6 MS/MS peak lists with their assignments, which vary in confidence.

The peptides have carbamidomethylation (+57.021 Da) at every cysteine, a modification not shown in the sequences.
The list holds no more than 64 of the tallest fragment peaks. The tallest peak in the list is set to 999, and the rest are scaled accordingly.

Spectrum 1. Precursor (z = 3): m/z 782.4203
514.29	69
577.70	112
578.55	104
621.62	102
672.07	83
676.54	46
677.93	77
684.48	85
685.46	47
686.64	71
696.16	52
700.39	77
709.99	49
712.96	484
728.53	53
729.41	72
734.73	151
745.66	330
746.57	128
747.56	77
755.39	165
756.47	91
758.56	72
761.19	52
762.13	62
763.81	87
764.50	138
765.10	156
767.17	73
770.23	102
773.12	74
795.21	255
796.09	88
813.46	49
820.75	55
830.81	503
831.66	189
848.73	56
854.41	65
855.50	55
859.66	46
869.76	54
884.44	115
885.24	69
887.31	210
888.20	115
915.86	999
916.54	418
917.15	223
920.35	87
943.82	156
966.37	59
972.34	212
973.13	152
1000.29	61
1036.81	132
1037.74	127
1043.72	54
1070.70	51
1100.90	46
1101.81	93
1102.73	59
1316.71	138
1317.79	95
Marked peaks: 577.70 = y11++; 621.62 = y12++; 672.07 = y13++; 745.66 = y14++; 795.21 = y15++; 830.81 = y16++; 915.86 = y18++; 972.34 = y19++; 1036.81 = y20++; 734.73 = y21+++; 514.29 = b5; 755.39 = b8; 854.41 = b9; 684.48 = b7 or y6-NH3; 887.31 = y17++ or y8; 756.47 = b8 13C
Likeliest peptide: AAEELGLAVFTSGPLGEGDLLKR with an M+2 precursor
Conf.: almost certain, 99%
Runners-up: n/a

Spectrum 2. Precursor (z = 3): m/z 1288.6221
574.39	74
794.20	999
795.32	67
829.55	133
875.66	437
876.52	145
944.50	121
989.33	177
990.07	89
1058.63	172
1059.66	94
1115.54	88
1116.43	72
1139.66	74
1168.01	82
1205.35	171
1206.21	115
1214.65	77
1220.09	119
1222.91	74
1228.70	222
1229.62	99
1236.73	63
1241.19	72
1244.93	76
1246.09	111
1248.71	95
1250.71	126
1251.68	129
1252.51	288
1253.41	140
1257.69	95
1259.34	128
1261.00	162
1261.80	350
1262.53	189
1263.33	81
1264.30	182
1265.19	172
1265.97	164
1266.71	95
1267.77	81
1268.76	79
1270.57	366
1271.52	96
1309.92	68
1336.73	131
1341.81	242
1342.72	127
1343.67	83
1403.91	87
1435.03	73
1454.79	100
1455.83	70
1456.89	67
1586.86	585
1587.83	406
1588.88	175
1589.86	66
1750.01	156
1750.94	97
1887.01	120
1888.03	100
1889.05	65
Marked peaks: 574.39 = y6; 829.55 = y9; 944.50 = y10; 1058.63 = y11; 1586.86 = y16; 794.20 = y16++; 1750.01 = y17; 875.66 = y17++; 989.33 = y20++; 1205.35 = y24++; 1261.80 = y25++; 1115.54 = b9; 1228.70 = b10; 1341.81 = b11; 1454.79 = b12; 1887.01 = b16; 1059.66 = y11 13C; 1116.43 = b9 13C; 1229.62 = b10 13C; 1342.72 = b11 13C; 1455.83 = b12 13C; 1587.83 = y16 13C; 1750.94 = y17 13C; 1888.03 = b16 13C
Likeliest peptide: FAPFDQDFFLILDM(ox)AVGGLYPGFNINDAAIAEGAAR with an M+1 precursor
Conf.: more likely than not, 80%
Runners-up: FAPFDQDFFLILDM(ox)AVGGLYPGFN(deam)INDAAIAEGAAR - less likely, 5%
The extra dalton could be deamidation or an isotope peak.

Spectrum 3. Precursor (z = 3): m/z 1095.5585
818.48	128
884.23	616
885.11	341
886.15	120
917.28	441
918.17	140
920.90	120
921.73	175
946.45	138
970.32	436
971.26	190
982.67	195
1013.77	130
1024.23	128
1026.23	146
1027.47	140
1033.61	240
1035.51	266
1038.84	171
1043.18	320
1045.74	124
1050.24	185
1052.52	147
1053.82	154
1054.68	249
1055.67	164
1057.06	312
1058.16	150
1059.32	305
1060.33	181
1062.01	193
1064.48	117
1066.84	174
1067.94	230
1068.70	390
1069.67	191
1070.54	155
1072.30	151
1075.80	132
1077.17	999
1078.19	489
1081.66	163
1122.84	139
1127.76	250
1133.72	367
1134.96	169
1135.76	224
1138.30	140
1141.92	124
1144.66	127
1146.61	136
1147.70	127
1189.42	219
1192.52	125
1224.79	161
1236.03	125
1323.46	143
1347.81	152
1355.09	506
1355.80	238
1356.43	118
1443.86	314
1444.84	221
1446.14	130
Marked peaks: 818.48 = y8; 1033.61 = y10; 1146.61 = y11; 1443.86 = y14; 1192.52 = y22++; 1355.09 = y26++; 920.90 = b17++; 946.45 = y9 or y18++; 1444.84 = y14 13C
Likeliest peptide: TLVDFPGGLELHIGMFIPSILSQGSAEQQAK with an M+1 precursor
Conf.: about even, 60%
Runners-up: TLVDFPGGLELHIGMFIPSILSQ(deam)GSAEQQAK - less likely, 5%
The extra dalton could be deamidation or an isotope peak.

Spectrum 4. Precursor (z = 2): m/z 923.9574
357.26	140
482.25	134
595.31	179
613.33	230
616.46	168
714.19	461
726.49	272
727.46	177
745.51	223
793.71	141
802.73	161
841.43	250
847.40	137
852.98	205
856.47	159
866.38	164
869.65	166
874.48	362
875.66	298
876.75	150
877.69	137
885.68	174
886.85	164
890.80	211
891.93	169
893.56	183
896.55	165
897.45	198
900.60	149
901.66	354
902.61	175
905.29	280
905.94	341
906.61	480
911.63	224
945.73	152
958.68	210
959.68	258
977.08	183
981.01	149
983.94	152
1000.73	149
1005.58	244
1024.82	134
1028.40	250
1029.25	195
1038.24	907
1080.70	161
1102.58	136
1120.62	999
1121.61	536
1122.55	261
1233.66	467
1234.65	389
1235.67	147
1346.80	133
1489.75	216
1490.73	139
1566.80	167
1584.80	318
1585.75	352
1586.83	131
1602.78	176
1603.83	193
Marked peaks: 357.26 = y3; 616.46 = y6; 745.51 = y7; 874.48 = y8; 1005.58 = y9; 1120.62 = y10; 1233.66 = y11; 1346.80 = y12; 1603.83 = y14; 802.73 = y14++; 613.33 = b5; 726.49 = b6; 841.43 = b7; 1489.75 = b13; 1602.78 = b14; 856.47 = y8-H2O; 1102.58 = y10-H2O; 482.25 = b4-H2O; 595.31 = b5-H2O; 1584.80 = b14-H2O; 1585.75 = b14-NH3; 1121.61 = y10 13C; 1234.65 = y11 13C; 1490.73 = b13 13C
Likeliest peptide: ELQELIDMEESATLPK with an M+1 precursor
Conf.: almost certain, 99%
Runners-up: n/a

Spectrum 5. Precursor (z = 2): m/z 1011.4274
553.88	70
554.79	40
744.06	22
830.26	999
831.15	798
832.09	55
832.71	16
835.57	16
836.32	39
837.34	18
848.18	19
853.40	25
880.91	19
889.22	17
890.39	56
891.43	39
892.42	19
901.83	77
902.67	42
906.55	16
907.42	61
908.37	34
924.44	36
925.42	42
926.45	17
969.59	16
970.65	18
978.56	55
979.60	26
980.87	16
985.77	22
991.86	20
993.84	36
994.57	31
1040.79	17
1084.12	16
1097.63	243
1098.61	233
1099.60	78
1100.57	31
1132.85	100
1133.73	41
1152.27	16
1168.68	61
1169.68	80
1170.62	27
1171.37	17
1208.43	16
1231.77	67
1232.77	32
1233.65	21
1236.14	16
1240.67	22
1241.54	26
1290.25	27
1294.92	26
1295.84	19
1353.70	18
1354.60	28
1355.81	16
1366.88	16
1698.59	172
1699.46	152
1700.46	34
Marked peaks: 1169.68 = y11; 1240.67 = y12; 1354.60 = y13; 853.40 = b7; 924.44 = b8; 836.32 = b7-NH3; 907.42 = b8-NH3; 837.34 = b7-NH3 13C; 908.37 = b8-NH3 13C; 1170.62 = y11 13C
Likeliest peptide: TCYNENAAPSTTN(deam)YTSAR
Conf.: about even, 50%
Runners-up: TCYN(deam)ENAAPSTTNYTSAR - less likely, 5%; TCYNEN(deam)AAPSTTNYTSAR - less likely, 5%
Same sequence; the site is what is uncertain.

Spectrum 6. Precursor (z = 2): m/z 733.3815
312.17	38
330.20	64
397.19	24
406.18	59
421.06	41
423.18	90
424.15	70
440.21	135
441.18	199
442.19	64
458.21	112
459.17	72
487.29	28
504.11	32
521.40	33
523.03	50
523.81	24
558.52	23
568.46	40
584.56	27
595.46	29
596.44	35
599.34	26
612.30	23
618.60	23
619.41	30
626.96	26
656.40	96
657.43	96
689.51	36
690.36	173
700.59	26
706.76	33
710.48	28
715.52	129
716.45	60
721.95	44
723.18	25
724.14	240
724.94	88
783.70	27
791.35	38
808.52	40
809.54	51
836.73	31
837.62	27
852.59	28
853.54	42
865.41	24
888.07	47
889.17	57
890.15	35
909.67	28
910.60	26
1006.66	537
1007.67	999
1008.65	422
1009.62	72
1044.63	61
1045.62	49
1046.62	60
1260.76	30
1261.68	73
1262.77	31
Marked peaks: 599.34 = y6; 656.40 = y7; 852.59 = y9; 909.67 = y10; 1006.66 = y11; 330.20 = b4; 458.21 = b5; 612.30 = b7; 808.52 = b9; 865.41 = b10; 1260.76 = b14; 312.17 = b4-H2O; 440.21 = b5-H2O; 441.18 = b5-NH3; 791.35 = b9-NH3; 442.19 = b5-NH3 13C
Likeliest peptide: GGNTQPGPVGGPLQGK with an M+2 precursor
Conf.: almost certain, 99%
Runners-up: n/a

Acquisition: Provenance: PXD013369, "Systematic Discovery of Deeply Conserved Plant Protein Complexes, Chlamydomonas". The material is from Chlamydomonas reinhardtii. The sample: run type: fraction series; strain: UTEX 2337 (cell wall-less); material: whole cells; extract: nuclear extract (CelLytic PN kit); method: size exclusion fractionation (BioSep-SEC-s4000), Orbitrap Fusion; fraction: 34. The digest was prepared with trypsin. Fragments were measured at unit resolution, so match them within 0.5 m/z.